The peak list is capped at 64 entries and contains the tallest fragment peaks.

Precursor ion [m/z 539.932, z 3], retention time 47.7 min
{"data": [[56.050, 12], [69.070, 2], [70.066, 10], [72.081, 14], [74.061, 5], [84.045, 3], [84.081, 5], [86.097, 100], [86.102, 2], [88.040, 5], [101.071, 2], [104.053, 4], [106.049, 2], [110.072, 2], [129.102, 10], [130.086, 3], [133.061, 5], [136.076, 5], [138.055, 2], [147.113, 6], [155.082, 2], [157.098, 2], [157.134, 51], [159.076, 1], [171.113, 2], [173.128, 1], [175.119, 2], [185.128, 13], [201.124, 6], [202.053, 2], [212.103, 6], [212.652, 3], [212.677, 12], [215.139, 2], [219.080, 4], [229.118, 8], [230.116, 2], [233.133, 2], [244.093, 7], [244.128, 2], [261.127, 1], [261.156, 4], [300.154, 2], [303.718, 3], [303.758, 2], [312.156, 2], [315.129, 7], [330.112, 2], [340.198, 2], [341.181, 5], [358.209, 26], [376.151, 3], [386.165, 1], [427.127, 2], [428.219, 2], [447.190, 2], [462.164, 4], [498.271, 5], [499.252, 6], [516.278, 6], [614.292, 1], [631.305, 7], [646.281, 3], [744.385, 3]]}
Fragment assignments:
147.11,y1 +K
74.06,y1++
261.16,y2 +N
358.21,y3 +P
516.28,y5 +GT
631.31,y6 +D
744.39,y7 +L
185.13,b2 +AI
300.15,b3 +D
428.22,b4 +Q
499.25,b5 +A
646.28,b6 +M(ox)
129.10,y1-H2O
130.09,y1-NH3
244.13,y2-NH3
340.20,y3-H2O
341.18,y3-NH3
498.27,y5-H2O
157.13,a2
159.08,GT internal
201.12,ID-CO internal
212.10,PN internal
219.08,AM(ox) internal
229.12,ID internal
233.13,M(ox)I-CO internal
244.09,DQ internal
261.13,M(ox)I internal
315.13,DQA internal
376.15,M(ox)ID internal
447.19,AM(ox)ID internal
462.16,DQAM(ox) internal
70.07,imm P
84.05,imm Q-NH3
84.08,imm K-NH3
86.10,imm L/I
88.04,imm D
101.07,imm Q
104.05,imm M
Interpretation: AIDQAM(ox)IDLDGTPNK
Reliability: confident
Formula: C67H112N18O26S; Monoisotopic mass: 1616.7716 Da; Explained intensity: 79%; Backbone bonds with an ion: 11 of 14; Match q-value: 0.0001; Protein: Enolase (eno, A0A3F3HFR4); Taxon: Fructobacillus tropaeoli; Residues whose order the peaks leave open: A1-I2, I7-D8, G11-T12

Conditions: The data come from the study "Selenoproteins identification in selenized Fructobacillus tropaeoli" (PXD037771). Sample from Fructobacillus tropaeoli. Experimental condition: strain: CRL 2034; material: cell-free extract; medium: MRSf; time: 24 h growth; extract: size-exclusion chromatography selenium peak fraction, trypsin digest. Enzymatic digestion was performed using trypsin. Spectra from Q Exactive HF, fragmentation method HCD.